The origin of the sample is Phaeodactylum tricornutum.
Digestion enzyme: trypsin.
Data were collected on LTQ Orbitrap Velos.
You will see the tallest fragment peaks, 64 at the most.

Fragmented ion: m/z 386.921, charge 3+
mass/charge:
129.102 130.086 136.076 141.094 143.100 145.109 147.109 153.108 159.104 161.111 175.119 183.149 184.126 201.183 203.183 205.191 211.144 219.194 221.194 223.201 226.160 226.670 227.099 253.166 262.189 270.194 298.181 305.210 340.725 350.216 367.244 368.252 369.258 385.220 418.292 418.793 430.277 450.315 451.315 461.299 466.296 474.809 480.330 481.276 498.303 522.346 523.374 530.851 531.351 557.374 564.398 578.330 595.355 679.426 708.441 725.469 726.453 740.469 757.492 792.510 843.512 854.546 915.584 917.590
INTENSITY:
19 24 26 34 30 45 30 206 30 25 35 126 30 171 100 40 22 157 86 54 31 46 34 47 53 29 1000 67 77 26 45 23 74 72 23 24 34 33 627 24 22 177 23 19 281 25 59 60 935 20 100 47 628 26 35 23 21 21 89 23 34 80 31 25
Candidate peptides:
* PLRLDIK(itraq8) (confidence 99%)
Elemental formula: C46[13C]7H95N14[15N]O13
Cleavages seen: 6 of 6
Protein's organism: Phaeodactylum tricornutum
Observed mass: 1157.741 Da
Identified fragments: 451.315 y1; 226.160 y1^2; 564.398 y2; 679.426 y3; 792.510 y4; 474.809 y5^2; 531.351 y6^2; 211.144 b2; 367.244 b3; 184.126 b3^2; 480.330 b4; 595.355 b5; 298.181 b5^2; 708.441 b6; 466.296 y5-NH3^2; 522.346 y6-H2O^2; 350.216 b3-NH3; 175.119 b3-H2O^2; 578.330 b5-NH3; 183.149 a2; 270.194 int(LR); 385.220 int(RLD); 498.303 int(LRLD); 305.210 whole tag